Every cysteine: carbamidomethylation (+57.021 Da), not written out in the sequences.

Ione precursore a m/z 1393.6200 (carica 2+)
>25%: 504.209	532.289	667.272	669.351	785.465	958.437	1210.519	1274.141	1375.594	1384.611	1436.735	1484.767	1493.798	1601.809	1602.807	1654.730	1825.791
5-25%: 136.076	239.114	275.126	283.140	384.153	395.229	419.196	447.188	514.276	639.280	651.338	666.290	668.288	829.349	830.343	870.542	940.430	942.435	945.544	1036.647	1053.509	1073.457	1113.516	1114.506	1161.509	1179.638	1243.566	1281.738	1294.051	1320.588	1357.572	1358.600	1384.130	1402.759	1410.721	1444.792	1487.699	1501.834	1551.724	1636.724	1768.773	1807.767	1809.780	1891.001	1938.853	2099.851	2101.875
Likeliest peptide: QATYGYYLGNPAEFHDSSDHHTFK at M+1
Probability: 0.90
Molecular formula: C126H169N33O40
Monoisotopic mass: 2784.2205 Da
Cleavages seen: 12 of 23
From protein: Reticulocalbin-1 (RCN1, Q15293)
Position in protein: 142-165
Precursor neutral mass: 2785.225 Da (M+1 peak)
Stretches of unproven order: Q1-Y4, G5-Y7, P11-E13, S17-D19, T22-K24
Marked peaks: 136.076 = imm(Y); 239.114 = internal HT; 275.126 = internal HH; 283.140 = b3-18; 384.153 = internal YGY; 395.229 = y3; 447.188 = b4-17; 504.209 = b5-17; 514.276 = y4-18; 532.289 = y4; 651.338 = y5-18; 666.290 = b6-18; 667.272 = b6-17; 669.351 = y5; 829.349 = b7-18; 830.343 = b7-17; 940.430 = y8-18; 942.435 = b8-18; 958.437 = y8; 1073.457 = y9; 1113.516 = b10-18; 1161.509 = y20^2; 1210.519 = y10; 1320.588 = y23-17^2; 1357.572 = y11; 1384.130 = precursor-18^2; 1384.611 = precursor-17^2; 1636.724 = y14-18; 1654.730 = y14; 1768.773 = y15; 1807.767 = y16-18; 1809.780 = b16-18; 1825.791 = y16; 1938.853 = y17; 2099.851 = b19-17

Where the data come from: The specimen is from Homo sapiens. Sample details: run type: fraction series; strain: HEK293; material: cells; dose: 250 µg peptide; fraction: 05. Protein digestion was performed with trypsin. Fragmentation was done with HCD.